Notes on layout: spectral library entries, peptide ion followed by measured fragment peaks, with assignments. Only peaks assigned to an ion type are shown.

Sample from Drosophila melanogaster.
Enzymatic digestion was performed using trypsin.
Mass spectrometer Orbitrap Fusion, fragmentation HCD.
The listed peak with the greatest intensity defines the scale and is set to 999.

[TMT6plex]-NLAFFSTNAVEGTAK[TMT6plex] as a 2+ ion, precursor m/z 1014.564
120.081=61 [imm. F],
230.170=999 [whole tag],
316.217=90 [a1],
344.212=521 [b1],
376.275=462 [y1],
429.301=225 [a2],
447.312=170 [y2],
457.297=403 [b2],
500.337=72 [a3],
528.333=571 [b3],
531.333=42 [y3-NH3],
548.360=96 [y3],
605.381=310 [y4],
647.408=96 [a4],
675.402=338 [b4],
716.412=56 [y5-H2O],
734.424=267 [y5],
794.476=73 [a5],
815.483=35 [y6-H2O],
822.470=185 [b5],
833.493=106 [y6],
904.528=102 [y7],
909.501=94 [b6],
992.542=38 [b7-H2O],
1010.548=39 [b7],
1018.572=60 [y8],
1119.617=56 [y9],
1124.595=66 [b8],
1195.630=80 [b9],
1196.633=98 [b9 M+1],
1206.652=69 [y10],
1207.656=86 [y10 M+1],
1294.696=40 [b10],
1295.700=55 [b10 M+1],
1353.717=53 [y11],
1500.783=53 [y12]
Probability: 99%